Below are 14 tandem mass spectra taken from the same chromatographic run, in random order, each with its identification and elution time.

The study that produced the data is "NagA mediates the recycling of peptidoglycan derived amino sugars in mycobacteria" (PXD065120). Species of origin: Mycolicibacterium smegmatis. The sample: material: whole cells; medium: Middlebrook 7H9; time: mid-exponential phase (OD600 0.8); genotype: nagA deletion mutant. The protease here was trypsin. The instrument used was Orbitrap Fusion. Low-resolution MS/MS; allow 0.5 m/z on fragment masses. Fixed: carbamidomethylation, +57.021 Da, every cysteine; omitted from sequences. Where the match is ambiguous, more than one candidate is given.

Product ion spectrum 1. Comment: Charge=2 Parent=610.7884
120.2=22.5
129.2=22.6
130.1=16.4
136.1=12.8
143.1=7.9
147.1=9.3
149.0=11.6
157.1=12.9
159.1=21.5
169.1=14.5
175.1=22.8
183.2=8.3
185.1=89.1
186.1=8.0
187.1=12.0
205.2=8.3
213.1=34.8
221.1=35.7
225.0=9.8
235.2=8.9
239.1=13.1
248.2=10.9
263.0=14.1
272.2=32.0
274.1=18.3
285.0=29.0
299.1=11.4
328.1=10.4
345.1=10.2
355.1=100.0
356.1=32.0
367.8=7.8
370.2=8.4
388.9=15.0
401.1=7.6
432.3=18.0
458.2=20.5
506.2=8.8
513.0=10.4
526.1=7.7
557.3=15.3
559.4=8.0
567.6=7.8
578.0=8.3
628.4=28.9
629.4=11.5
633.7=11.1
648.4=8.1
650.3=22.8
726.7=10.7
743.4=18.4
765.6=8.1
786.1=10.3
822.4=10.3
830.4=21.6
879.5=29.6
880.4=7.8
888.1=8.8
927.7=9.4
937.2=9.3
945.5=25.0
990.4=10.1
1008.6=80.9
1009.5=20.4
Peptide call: AGFDSDAVWPR [0.99]
Ion assignments: 272.2 y2 | 628.4 y5 | 945.5 y8 | 175.1 y1 | 129.2 b2 | 120.2 immonium F | 830.4 y7 | 159.1 immonium W | 458.2 y3 | 743.4 y6 | 557.3 y4 | 157.1 y1-H2O | 629.4 y5 isotope | 248.2 a3
RT: 64.2 min

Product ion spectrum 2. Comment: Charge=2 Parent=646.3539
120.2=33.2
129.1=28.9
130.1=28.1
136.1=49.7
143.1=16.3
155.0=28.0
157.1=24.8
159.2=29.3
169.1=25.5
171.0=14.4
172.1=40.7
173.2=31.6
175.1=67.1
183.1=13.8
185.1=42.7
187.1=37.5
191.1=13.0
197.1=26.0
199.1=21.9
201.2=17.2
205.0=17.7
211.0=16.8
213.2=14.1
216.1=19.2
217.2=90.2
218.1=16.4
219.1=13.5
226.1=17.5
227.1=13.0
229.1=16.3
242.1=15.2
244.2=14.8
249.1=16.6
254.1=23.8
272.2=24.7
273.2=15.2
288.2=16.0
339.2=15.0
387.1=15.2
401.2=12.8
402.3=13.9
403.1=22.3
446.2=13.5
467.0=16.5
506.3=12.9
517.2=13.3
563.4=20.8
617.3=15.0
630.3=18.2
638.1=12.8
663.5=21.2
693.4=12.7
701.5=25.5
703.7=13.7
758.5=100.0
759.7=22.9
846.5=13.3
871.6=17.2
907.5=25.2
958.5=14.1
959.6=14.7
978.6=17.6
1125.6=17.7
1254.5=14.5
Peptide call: FGESIGALASAIR [0.99]
Ion assignments: 758.5 y8 | 175.1 y1 | 187.1 b2-H2O | 701.5 y7 | 157.1 y1-H2O | 759.7 y8 isotope | 403.1 b4-H2O | 630.3 y6 | 205.0 b2 | 871.6 y9 | 288.2 y2 | 958.5 y10 | 446.2 y4 | 846.5 b9 | 517.2 y5 | 506.3 a5
RT: 81.7 min

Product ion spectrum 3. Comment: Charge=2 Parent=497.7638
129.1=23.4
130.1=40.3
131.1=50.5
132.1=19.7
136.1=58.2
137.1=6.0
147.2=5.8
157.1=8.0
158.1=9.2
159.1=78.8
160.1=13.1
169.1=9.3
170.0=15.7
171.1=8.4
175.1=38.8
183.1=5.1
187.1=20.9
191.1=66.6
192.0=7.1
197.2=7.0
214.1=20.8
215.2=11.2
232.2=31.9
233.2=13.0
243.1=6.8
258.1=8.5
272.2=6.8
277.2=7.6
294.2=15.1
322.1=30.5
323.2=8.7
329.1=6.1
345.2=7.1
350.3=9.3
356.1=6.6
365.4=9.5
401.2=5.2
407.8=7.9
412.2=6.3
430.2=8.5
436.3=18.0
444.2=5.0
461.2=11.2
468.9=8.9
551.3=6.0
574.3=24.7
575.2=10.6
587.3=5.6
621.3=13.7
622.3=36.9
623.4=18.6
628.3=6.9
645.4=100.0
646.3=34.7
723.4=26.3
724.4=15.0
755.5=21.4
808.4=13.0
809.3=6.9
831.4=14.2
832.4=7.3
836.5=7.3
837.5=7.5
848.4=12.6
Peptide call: SALTADAAFK [0.99]
Ion assignments: 159.1 b2 | 131.1 a2 | 130.1 y1-NH3 | 622.3 y6 | 723.4 y7 | 129.1 y1-H2O | 623.4 y6 isotope | 436.3 y4 | 294.2 y2 | 724.4 y7 isotope | 848.4 b9 | 365.4 y3 | 277.2 y2-NH3 | 836.5 y8 | 345.2 a4 | 272.2 b3 | 551.3 y5 | 147.2 y1 | 444.2 b5
RT: 38.7 min

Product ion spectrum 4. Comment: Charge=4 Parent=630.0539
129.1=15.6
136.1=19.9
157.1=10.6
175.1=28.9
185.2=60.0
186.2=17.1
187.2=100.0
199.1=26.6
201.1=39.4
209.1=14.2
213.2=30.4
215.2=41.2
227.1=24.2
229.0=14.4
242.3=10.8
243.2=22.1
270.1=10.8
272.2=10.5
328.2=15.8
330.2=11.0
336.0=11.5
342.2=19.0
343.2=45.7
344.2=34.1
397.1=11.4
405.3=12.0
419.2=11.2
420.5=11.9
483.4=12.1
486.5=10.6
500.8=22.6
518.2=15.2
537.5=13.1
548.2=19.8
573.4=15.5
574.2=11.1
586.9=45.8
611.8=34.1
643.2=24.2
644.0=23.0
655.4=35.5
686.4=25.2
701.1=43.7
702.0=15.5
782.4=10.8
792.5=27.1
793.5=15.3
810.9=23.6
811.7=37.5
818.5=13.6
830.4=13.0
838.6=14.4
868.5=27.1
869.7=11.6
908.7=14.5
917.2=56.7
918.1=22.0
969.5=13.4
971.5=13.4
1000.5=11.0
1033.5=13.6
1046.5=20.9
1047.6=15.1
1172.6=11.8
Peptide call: TLEVGGQPDGYDIGDAHHHVLMR [0.99]
Ion assignments: 187.2 a2 | 917.2 y16 2+ | 586.9 y10 2+ | 343.2 b7 2+ | 701.1 y12 2+ | 215.2 b2 | 655.4 y5 | 611.8 y16 3+ | 175.1 y1 | 792.5 y6 | 868.5 y15 2+ | 810.9 y14 2+ | 500.8 y8 2+ | 136.1 immonium Y | 328.2 y5 2+ | 793.5 y6 isotope | 518.2 y4 | 1172.6 y10 | 419.2 y3 | 1000.5 y8 or b19 2+ | 782.4 b8 or y13 2+ | 157.1 y1-H2O
RT: 46.0 min

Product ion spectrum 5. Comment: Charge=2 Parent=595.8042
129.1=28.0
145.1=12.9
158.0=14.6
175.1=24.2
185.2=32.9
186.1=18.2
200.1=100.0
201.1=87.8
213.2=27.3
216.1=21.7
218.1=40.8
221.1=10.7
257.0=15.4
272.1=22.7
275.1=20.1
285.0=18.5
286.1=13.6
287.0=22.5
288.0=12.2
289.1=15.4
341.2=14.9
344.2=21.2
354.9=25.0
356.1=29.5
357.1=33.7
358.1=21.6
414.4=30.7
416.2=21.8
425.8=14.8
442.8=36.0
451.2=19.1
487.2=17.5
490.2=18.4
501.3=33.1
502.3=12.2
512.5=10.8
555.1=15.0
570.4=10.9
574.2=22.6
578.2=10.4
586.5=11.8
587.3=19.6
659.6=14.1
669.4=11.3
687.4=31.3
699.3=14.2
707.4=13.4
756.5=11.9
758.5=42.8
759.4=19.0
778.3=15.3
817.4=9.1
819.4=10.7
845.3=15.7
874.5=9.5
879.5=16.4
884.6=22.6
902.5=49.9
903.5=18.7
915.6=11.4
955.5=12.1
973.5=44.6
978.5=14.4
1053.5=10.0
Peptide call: KSAEASLASGAQA [0.99]
Ion assignments: 200.1 y2-H2O | 902.5 b10 | 973.5 b11 | 758.5 b8 | 218.1 y2 | 687.4 b7 | 272.1 y3-NH3 | 574.2 b6 | 287.0 b3 | 416.2 b4 | 216.1 b2 | 759.4 b8 isotope | 903.5 b10 isotope | 487.2 b5 | 845.3 b9 | 289.1 y3 | 955.5 b11-H2O | 669.4 b7-H2O | 817.4 a9
RT: 25.3 min

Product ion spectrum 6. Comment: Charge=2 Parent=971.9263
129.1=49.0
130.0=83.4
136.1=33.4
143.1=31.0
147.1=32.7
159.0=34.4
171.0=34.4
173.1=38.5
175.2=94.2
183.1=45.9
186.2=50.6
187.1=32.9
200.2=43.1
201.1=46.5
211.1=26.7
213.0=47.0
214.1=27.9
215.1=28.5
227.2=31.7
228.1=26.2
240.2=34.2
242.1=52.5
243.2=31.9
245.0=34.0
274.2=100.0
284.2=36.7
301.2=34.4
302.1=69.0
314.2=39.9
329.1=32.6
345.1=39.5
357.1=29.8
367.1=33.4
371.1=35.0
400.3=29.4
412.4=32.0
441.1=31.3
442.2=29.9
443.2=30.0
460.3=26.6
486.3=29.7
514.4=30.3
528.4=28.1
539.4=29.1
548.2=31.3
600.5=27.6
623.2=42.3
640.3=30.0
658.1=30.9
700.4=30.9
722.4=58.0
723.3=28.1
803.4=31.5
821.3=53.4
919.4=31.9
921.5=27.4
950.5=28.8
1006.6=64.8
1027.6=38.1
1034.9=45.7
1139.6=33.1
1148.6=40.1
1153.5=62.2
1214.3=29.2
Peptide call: DWEDEDFGQVVYDAVR [0.99]
Ion assignments: 274.2 y2 or a2 | 175.2 y1 | 302.1 b2 | 1006.6 y9 | 1153.5 y10 | 722.4 y6 | 821.3 y7 | 623.2 y5 | 345.1 y3 | 159.0 immonium W | 136.1 immonium Y | 723.3 y6 isotope | 528.4 b4-H2O | 460.3 y4
RT: 105.5 min

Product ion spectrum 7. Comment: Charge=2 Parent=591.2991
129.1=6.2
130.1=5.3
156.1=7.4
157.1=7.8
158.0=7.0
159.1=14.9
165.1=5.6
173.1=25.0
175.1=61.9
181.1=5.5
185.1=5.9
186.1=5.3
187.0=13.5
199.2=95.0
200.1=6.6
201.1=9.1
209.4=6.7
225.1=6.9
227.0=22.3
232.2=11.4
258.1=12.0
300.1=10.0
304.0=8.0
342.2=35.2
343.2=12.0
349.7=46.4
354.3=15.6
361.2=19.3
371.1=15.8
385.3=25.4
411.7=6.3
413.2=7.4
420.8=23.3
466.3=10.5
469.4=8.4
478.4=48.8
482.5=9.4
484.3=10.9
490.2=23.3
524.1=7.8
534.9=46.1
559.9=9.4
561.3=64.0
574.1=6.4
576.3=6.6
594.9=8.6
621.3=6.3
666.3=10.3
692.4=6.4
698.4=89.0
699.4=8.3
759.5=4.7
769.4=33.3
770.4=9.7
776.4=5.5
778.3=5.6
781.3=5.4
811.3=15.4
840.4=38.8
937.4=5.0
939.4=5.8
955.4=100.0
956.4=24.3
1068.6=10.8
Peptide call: LIDAAHAEADR [0.99]
Ion assignments: 955.4 y9 | 199.2 a2 | 698.4 y6 | 561.3 y5 | 175.1 y1 | 478.4 y9 2+ | 349.7 y6 2+ | 534.9 y10 2+ | 840.4 y8 | 342.2 b3 | 769.4 y7 | 385.3 a4 or y7 2+ | 956.4 y9 isotope | 490.2 y4 | 420.8 y8 2+ | 361.2 y3 | 484.3 b5 | 1068.6 y10 | 466.3 b5-H2O | 770.4 y7 isotope | 469.4 y9-H2O 2+ | 699.4 y6 isotope | 157.1 y1-H2O | 413.2 b4 | 692.4 b7 | 621.3 b6 | 937.4 y9-H2O
RT: 23.5 min

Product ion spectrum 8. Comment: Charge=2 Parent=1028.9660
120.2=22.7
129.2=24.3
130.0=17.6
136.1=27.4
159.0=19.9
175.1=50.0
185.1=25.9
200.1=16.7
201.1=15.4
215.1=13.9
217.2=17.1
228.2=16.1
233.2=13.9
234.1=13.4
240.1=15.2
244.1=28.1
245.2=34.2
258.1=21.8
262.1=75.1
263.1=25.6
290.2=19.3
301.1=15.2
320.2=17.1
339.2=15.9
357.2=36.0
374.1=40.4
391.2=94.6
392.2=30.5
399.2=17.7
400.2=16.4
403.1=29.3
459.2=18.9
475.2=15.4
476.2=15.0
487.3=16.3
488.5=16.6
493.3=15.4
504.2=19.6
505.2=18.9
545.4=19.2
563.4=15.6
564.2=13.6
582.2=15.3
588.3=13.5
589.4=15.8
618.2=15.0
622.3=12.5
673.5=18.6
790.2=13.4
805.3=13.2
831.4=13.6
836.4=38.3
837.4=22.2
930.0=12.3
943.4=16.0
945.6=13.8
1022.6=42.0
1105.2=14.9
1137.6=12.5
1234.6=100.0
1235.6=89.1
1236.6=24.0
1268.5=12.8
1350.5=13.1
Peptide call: FNELFGDPDADYQAALDR [0.99]
Ion assignments: 1234.6 y11 | 391.2 b3 | 1235.6 y11 isotope | 262.1 b2 | 175.1 y1 | 1022.6 y9 | 374.1 b3-NH3 | 836.4 y7 | 245.2 b2-NH3 | 392.2 b3 isotope | 403.1 y3 | 244.1 b2-H2O | 136.1 immonium Y | 837.4 y7 isotope | 504.2 b4 | 290.2 y2 | 545.4 y5 | 673.5 y6 | 487.3 b4-NH3 | 805.3 b7-H2O | 1137.6 y10
RT: 92.0 min

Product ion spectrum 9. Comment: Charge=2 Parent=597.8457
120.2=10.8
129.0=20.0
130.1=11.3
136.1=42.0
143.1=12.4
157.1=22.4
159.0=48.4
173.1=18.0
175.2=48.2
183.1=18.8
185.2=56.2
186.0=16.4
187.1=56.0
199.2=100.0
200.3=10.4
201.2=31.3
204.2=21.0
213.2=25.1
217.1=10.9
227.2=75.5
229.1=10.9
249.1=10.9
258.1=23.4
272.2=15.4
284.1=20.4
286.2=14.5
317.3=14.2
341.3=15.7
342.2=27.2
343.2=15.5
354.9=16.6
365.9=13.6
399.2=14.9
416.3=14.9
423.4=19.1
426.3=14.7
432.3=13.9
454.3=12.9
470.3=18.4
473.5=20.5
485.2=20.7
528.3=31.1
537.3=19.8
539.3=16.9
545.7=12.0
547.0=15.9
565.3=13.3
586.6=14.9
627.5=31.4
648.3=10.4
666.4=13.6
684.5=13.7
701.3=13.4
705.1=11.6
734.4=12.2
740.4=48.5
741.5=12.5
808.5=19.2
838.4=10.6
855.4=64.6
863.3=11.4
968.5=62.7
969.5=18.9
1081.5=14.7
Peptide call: ILLDLVESHR [0.99]
Ion assignments: 199.2 a2 | 227.2 b2 | 855.4 y7 | 968.5 y8 | 740.4 y6 | 175.2 y1 | 627.5 y5 | 528.3 y4 | 157.1 y1-H2O | 969.5 y8 isotope | 399.2 y3 | 1081.5 y9 | 741.5 y6 isotope | 838.4 y7-NH3
RT: 58.1 min

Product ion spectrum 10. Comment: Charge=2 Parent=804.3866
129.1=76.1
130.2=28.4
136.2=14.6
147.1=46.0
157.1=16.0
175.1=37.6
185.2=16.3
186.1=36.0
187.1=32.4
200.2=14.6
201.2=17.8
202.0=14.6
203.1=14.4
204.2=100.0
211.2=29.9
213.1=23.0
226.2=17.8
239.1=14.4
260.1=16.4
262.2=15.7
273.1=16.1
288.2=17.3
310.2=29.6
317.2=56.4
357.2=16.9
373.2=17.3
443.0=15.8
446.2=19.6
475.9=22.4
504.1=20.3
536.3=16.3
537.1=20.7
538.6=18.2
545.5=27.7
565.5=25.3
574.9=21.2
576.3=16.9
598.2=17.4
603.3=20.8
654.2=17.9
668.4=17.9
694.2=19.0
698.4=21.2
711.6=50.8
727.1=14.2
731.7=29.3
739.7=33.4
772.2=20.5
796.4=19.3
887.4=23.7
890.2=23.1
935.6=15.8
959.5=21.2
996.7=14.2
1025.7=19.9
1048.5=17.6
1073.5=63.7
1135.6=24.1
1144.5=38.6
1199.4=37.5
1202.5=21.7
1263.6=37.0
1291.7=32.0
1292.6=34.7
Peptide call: ADSADGREGVDAFLGK [0.99]
Ion assignments: 204.2 y2 | 129.1 y1-H2O | 1073.5 b11 | 317.2 y3 | 711.6 y14 2+ | 147.1 y1 | 1144.5 b12 | 1263.6 y12 | 186.1 y2-H2O | 1291.7 b13 | 574.9 y11 2+ | 935.6 y9
RT: 47.6 min

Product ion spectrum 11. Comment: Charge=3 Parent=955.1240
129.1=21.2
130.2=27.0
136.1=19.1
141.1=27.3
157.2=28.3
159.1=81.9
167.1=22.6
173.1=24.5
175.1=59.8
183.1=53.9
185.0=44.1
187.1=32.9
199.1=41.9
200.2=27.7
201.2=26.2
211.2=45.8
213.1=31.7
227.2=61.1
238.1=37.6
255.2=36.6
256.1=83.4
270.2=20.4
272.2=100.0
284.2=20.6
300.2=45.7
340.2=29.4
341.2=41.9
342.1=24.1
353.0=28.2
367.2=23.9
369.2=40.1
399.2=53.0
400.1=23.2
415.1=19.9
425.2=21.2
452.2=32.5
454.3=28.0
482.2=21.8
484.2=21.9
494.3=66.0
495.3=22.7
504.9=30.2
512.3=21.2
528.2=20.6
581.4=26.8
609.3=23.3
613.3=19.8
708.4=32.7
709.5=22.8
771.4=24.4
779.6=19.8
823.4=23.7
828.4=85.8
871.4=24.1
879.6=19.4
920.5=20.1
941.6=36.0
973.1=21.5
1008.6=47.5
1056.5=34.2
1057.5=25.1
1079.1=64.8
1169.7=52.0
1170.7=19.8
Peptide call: LPEPSALPDWISTGEFDHYVDAFTR [0.99]
Ion assignments: 159.1 immonium W | 494.3 y4 | 175.1 y1 | 183.1 a2 | 1008.6 y8 | 211.2 b2 | 708.4 y6 or b7 | 504.9 y8 2+ | 340.2 b3 | 157.2 y1-H2O | 871.4 y7 | 823.4 y14 2+ | 609.3 y5 | 495.3 y4 isotope | 920.5 b9 | 779.6 y13 2+ | 879.6 y15 2+ | 136.1 immonium Y
RT: 105.5 min

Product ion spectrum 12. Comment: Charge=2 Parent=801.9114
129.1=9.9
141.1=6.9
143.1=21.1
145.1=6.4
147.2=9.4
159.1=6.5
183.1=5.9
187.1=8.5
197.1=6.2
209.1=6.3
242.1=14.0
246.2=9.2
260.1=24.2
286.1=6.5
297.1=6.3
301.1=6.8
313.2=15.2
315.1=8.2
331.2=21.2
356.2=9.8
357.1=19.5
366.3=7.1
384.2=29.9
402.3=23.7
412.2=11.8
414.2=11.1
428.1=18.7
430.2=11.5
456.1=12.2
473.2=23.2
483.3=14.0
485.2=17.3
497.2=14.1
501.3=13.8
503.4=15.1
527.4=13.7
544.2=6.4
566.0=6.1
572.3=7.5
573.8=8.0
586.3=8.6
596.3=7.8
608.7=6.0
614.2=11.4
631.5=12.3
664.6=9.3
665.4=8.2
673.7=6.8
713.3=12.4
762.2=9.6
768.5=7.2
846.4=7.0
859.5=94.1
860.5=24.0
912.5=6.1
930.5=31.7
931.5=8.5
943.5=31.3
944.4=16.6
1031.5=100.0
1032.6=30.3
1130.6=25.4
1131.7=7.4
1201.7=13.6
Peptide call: AASGDAVTAPMQGTVVK [0.99]
Ion assignments: 1031.5 y10 | 859.5 y8 | 930.5 y9 | 1032.6 y10 isotope | 384.2 b5-H2O | 1130.6 y11 | 860.5 y8 isotope | 402.3 b5 | 473.2 b6 | 143.1 b2 | 503.4 y5 | 1201.7 y12 | 631.5 y6 | 430.2 y8 2+ | 129.1 y1-H2O | 147.2 y1 | 246.2 y2 | 931.5 y9 isotope | 572.3 b7 | 1131.7 y11 isotope | 544.2 a7 | 566.0 y11 2+ | 912.5 y9-H2O
RT: 41.5 min

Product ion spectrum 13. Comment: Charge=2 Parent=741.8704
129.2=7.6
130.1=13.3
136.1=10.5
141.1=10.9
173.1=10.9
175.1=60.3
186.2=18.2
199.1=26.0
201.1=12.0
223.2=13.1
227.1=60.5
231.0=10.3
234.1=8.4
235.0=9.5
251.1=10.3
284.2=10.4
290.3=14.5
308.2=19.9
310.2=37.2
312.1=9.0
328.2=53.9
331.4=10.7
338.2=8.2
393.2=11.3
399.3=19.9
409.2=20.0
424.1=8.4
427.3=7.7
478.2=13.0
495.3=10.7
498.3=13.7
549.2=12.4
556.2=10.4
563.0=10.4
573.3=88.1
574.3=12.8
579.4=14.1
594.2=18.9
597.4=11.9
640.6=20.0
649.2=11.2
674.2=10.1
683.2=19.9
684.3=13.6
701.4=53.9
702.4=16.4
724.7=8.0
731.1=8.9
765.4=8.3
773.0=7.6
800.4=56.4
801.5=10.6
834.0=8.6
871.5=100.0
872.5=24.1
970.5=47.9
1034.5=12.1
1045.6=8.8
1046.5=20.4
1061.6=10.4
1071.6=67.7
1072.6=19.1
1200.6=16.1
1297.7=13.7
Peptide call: ANPETVAVQPWDR [0.99]
Ion assignments: 871.5 y7 | 573.3 y4 | 1071.6 y9 | 175.1 y1 | 800.4 y6 | 701.4 y5 | 970.5 y8 | 872.5 y7 isotope | 1072.6 y9 isotope | 186.2 b2 | 702.4 y5 isotope | 1200.6 y10 | 290.3 y2 | 1297.7 y11 | 574.3 y4 isotope | 495.3 b5-H2O | 801.5 y6 isotope | 765.4 b8-NH3 | 427.3 y7-H2O 2+
RT: 52.6 min

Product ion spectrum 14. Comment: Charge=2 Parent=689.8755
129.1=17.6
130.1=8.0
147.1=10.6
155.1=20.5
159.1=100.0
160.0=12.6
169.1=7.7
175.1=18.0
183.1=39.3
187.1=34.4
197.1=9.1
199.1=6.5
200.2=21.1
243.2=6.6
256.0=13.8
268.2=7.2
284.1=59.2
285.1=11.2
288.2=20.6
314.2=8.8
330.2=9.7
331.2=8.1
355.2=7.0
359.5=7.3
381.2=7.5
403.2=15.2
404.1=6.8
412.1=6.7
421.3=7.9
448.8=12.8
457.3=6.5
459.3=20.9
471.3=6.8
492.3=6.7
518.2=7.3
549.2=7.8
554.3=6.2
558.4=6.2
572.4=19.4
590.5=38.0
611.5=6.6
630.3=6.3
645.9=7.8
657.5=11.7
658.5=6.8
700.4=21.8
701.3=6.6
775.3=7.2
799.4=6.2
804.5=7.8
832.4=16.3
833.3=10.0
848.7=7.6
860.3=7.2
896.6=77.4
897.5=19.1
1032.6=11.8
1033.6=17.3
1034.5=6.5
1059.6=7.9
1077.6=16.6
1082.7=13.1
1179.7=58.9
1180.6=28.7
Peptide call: AQPGEPVQLGAGVR [0.99]
Ion assignments: 896.6 y9 | 1179.7 y12 | 183.1 b2-NH3 | 590.5 y12 2+ | 1180.6 y12 isotope | 700.4 y7 | 200.2 b2 | 459.3 y5 | 572.4 y6 | 897.5 y9 isotope | 175.1 y1 | 1077.6 a12 | 1082.7 y11 | 448.8 y9 2+ | 314.2 y3-NH3 | 331.2 y3 | 701.3 y7 isotope | 799.4 y8
RT: 40.2 min